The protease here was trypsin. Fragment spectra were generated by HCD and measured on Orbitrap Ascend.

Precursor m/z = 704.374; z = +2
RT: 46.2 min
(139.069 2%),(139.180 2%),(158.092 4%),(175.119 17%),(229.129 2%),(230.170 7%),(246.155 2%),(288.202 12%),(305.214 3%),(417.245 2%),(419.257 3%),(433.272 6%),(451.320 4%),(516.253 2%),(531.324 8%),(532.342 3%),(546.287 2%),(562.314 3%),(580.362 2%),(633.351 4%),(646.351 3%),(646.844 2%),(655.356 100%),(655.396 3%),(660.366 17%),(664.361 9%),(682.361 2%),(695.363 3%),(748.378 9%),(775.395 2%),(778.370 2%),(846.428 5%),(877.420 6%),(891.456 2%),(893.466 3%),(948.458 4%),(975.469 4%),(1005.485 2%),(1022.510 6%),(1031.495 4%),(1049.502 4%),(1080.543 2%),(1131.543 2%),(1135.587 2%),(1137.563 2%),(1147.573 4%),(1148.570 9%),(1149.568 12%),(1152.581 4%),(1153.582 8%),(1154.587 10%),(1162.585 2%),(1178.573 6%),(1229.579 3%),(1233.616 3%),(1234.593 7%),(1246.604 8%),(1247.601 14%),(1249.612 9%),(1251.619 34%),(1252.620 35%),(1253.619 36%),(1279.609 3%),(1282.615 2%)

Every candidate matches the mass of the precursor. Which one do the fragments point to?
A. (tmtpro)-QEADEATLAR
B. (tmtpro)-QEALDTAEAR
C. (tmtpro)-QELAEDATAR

A, i.e. (tmtpro)-QEADEATLAR.

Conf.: high
Peak assignments: 158.092 y1-NH3; 175.119 y1; 229.129 y2-NH3; 246.155 y2; 305.214 cleaved tag; 433.272 b1; 531.324 y5; 562.314 b2; 633.351 b3; 660.366 y6; 695.363 precursor-H2O++; 748.378 b4; 775.395 y7; 846.428 y8; 877.420 b5; 948.458 b6; 975.469 y9; 1031.495 b7-H2O; 1049.502 b7; 1162.585 b8; 1233.616 b9